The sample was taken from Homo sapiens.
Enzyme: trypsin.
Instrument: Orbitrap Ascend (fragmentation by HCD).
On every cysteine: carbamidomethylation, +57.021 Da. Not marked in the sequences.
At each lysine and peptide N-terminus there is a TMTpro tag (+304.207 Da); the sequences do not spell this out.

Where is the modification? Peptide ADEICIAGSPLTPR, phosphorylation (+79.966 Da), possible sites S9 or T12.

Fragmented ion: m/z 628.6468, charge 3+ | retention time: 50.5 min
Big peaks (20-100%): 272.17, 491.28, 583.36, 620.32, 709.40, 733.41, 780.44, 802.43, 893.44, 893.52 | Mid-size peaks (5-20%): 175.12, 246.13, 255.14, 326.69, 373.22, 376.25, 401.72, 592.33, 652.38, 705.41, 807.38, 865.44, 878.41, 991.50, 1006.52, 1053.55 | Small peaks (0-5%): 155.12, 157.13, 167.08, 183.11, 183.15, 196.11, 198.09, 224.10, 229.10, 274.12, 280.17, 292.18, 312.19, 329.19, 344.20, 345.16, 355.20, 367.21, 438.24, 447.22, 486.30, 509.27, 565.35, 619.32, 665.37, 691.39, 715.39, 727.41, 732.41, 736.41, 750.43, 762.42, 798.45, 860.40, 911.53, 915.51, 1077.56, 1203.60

The site is S9: ADEICIAGS(+79.97)PLTPR. The ions y3 at 373.22, y4 at 486.30 and y5 at 583.36 fit S9 and not T12.

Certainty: 99%
Peaks accounted for: 175.12 (y1); 272.17 (y2); 373.22 (y3); 486.30 (y4); 583.36 (y5); 292.18 (y5++); 807.38 (y7); 878.41 (y8); 991.50 (y9); 376.25 (b1); 491.28 (b2); 620.32 (b3); 733.41 (b4); 893.44 (b5); 1006.52 (b6); 1077.56 (b7); 255.14 (y2-NH3); 565.35 (y5-H2O); 652.38 (y6-H3PO4); 326.69 (y6-H3PO4++); 709.40 (y7-H3PO4); 780.44 (y8-H3PO4); 860.40 (y8-H2O); 893.52 (y9-H3PO4); 1053.55 (y10-H3PO4); 715.39 (b4-H2O); 1203.60 (b9-H3PO4); 592.33 (a3); 705.41 (a4); 865.44 (a5); 246.13 (int IC-CO); 274.12 (int IC); 312.19 (int PLT); 345.16 (int CIA)